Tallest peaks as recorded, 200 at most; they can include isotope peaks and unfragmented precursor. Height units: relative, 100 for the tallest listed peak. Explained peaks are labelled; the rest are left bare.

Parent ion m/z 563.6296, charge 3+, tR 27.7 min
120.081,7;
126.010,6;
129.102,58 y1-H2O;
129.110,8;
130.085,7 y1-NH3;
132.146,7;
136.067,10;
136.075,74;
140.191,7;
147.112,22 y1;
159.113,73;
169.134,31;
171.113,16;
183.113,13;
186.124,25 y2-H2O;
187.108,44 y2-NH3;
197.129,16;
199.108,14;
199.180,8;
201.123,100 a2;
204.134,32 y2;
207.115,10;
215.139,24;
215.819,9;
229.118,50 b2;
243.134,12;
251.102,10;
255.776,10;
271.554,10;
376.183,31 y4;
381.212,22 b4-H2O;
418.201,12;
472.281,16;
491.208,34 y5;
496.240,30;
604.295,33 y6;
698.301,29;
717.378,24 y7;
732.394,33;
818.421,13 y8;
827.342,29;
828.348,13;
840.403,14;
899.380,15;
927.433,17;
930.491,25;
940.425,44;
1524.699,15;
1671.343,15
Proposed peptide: VEIGKENTTIIDGN[Deamidated]GK
Estimated probability: 0.98
Chemical formula: C71H121N19O28
Precursor mass error: +2.4 ppm
Share of listed intensity explained: 42%
Backbone bonds with an ion: 8 of 15
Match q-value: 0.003
Residues the ladder does not order: V1-E2, I3-T8, G13-N14

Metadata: Proteins were digested with trypsin. Tandem mass spectra were obtained on Q Exactive.